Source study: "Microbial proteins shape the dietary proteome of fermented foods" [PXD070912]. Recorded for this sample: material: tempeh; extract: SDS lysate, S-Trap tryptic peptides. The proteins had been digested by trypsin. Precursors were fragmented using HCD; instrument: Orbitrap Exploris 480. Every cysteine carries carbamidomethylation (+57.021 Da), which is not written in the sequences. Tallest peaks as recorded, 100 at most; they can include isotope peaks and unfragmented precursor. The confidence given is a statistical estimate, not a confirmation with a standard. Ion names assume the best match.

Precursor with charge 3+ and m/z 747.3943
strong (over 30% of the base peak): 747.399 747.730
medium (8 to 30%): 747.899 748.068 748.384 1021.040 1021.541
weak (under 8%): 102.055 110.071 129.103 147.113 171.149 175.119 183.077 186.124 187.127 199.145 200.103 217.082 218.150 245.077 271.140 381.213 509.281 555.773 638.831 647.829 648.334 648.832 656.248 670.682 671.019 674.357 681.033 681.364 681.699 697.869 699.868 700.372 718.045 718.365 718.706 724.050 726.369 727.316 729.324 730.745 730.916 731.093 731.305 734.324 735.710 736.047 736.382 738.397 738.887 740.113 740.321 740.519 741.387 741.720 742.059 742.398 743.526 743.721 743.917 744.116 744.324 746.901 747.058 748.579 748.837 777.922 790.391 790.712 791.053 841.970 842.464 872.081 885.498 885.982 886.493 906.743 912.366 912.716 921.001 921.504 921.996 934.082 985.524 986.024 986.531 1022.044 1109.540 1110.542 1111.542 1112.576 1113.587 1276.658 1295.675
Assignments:
ion	m/z
y1 +R	175.119
y13++	699.868
y14++ +R	777.922
y15++ +K	841.970
y17++ +AS	921.001
y18++ +E	985.524
y19++ +A	1021.040
y19+++	681.033
b2 +AQ	200.103
b3 +A	271.140
b2-NH3	183.077
precursor-H2O+++	741.387
precursor+++	747.399
E immonium	102.055
H immonium	110.071
y19+++ iso1	681.364
y19+++ iso2	681.699
y13++ iso1	700.372
precursor-H2O+++ iso1	741.720
precursor-H2O+++ iso2	742.059
precursor-H2O+++ iso3	742.398
precursor+++ iso1	747.730
precursor+++ iso2	748.068
y15++ iso1	842.464
y17++ iso1	921.504
y18++ iso1	986.024
y18++ iso2	986.531
y19++ iso1	1021.541
y19++ iso2	1022.044
Likeliest peptide: AQAEASKRPPGHGATEVLHQR (good)
Calculated mass: 2239.1570 Da | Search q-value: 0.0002 | Order not fixed by the main ion series: A1-Q2, A5-S6, P9-Q20